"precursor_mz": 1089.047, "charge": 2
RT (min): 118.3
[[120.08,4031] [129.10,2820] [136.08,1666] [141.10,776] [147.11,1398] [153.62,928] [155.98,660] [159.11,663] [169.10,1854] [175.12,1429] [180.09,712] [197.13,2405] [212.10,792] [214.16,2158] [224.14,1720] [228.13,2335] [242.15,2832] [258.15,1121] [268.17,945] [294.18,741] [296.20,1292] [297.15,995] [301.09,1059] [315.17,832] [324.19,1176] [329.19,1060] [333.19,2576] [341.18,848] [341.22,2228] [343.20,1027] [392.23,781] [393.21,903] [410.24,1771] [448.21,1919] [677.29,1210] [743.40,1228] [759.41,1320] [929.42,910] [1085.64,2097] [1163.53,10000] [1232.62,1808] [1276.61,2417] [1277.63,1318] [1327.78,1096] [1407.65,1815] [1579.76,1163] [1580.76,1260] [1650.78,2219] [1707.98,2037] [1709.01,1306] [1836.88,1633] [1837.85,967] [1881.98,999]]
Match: QLVSVATAMIPFLENDDASR
Probability correct: 99%
Other candidates: none found
Formula: C94H153N25O32S; Theoretical neutral mass: 2176.0834 Da; Share of listed intensity explained: 52%; Cleavages seen: 11 of 19; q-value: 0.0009; Precursor neutral mass: 2176.079 Da; Order not fixed by the main ion series: Q1-L2, S4-V5, T7-A8, P11-E14, N15-D16, A18-S19
Ion assignments: 120.08 Imm-F, 175.12 y1, 214.16 a2, 224.14 b2-H2O, 242.15 b2, 258.15 internal SVA, 324.19 b3-NH3, 333.19 y3, 341.22 b3, 343.20 internal VATA, 410.24 b4-H2O, 448.21 y4, 677.29 y6, 1163.53 y10, 1276.61 y11, 1407.65 y12, 1579.76 y14, 1580.76 y14 iso1, 1650.78 y15, 1836.88 y17

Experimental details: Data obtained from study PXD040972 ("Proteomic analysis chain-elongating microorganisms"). Conditions of this sample: organism: Clostridium kluyveri-dominated enrichment culture; material: cell pellet; medium: mineral medium. Digestion enzyme: trypsin. Instrument: Q Exactive; fragmentation: HCD.